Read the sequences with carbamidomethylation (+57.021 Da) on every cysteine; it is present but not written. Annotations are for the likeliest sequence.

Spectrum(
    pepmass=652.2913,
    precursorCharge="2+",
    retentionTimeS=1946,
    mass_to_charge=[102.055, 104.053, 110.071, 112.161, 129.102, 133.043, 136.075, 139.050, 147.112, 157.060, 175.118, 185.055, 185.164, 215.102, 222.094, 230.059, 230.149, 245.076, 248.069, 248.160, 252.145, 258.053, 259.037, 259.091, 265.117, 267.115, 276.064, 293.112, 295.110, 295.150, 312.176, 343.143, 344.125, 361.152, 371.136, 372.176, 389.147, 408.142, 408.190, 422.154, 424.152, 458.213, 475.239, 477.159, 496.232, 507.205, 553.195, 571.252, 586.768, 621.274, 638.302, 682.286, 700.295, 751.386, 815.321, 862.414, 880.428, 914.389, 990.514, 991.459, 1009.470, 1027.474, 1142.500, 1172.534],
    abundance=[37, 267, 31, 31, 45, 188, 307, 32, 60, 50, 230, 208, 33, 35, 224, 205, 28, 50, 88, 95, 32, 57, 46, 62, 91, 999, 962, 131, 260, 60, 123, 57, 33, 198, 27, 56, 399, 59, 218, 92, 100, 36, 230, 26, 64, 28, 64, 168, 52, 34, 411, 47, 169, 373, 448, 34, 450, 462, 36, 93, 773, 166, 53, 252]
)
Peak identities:
  175.118 y1 +R
  312.176 y2 +H
  475.239 y3 +Y
  638.302 y4 +Y
  751.386 y5 +L
  880.428 y6 +E
  1009.470 y7 +E
  1172.534 y8 +Y
  586.768 y8^2
  295.110 b2 +MY
  424.152 b3 +E
  553.195 b4 +E
  295.150 y2-17
  458.213 y3-17
  621.274 y4-17
  862.414 y6-18
  991.459 y7-18
  496.232 y7-18^2
  267.115 a2
  259.091 internal EE
  265.117 internal YE-28
  293.112 internal YE
  372.176 internal EEL
  422.154 internal YEE
  102.055 imm(E)
  104.053 imm(M)
  110.071 imm(H)
  136.075 imm(Y)
Candidate: MYEELYYHR
ID confidence: 99%
Modifications: none
Elemental formula: C60H82N14O17S
Precursor error: -1.7 ppm
Precursor neutral mass: 1302.568 Da
Order not shown by the fragments: none

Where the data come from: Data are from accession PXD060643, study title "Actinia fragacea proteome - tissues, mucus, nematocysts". Sample species: Actinia fragacea. The sample: extract: SDT buffer protein extract, trypsin digest. The proteins had been digested by trypsin. Spectra were acquired by HCD fragmentation; the instrument was Q Exactive HF.